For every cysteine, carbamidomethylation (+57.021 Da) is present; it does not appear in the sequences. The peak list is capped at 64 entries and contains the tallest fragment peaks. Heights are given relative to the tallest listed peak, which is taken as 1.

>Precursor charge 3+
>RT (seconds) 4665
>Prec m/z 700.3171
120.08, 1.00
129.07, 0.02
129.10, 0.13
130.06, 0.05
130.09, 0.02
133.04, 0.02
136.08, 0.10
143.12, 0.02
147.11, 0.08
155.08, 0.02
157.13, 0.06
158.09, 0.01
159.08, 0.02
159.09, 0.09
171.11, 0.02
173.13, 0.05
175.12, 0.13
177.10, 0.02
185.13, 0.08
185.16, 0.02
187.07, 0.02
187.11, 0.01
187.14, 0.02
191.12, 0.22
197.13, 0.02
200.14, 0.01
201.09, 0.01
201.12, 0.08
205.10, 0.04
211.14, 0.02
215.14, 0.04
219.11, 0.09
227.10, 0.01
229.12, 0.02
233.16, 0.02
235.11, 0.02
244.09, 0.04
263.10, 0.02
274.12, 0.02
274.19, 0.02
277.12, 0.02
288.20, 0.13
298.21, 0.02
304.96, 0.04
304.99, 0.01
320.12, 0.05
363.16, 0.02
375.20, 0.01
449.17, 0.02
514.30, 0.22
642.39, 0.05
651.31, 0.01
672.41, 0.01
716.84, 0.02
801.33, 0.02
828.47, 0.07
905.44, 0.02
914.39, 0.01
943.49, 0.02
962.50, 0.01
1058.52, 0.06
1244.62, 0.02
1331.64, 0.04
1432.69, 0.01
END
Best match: FADGFETSWDDWKPEIR
Conf.: confident, 99%
Modified residues: none
Formula: C97H131N23O30
Calculated monoisotopic mass: 2097.9432 Da
Mass error: -6.5 ppm
Source protein: Bridge-like lipid transfer protein family member 1 (Bltp1, A2AAE1)
Observed mass: 2097.929 Da
Interpreted peaks: 120.08 -> immonium F, 158.09 -> y1-NH3, 159.08 -> internal AD-CO, 159.09 -> immonium W, 175.12 -> y1, 177.10 -> internal GF-CO, 187.07 -> internal AD, 191.12 -> a2, 205.10 -> internal GF, 219.11 -> b2, 227.10 -> internal PE, 244.09 -> internal ADG, 274.12 -> internal SW, 277.12 -> internal FE, 288.20 -> y2, 320.12 -> internal DGF, 449.17 -> internal DGFE, 514.30 -> y4, 642.39 -> y5, 716.84 -> y11++, 828.47 -> y6, 943.49 -> y7, 1058.52 -> y8, 1331.64 -> y10, 1432.69 -> y11

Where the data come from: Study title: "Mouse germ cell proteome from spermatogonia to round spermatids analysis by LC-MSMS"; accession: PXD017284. The specimen is from Mus musculus. Experimental condition: material: male germ cells; fraction: fraction 2. Enzyme used for proteolysis: trypsin. Which instrument and fragmentation? Q Exactive HF and HCD.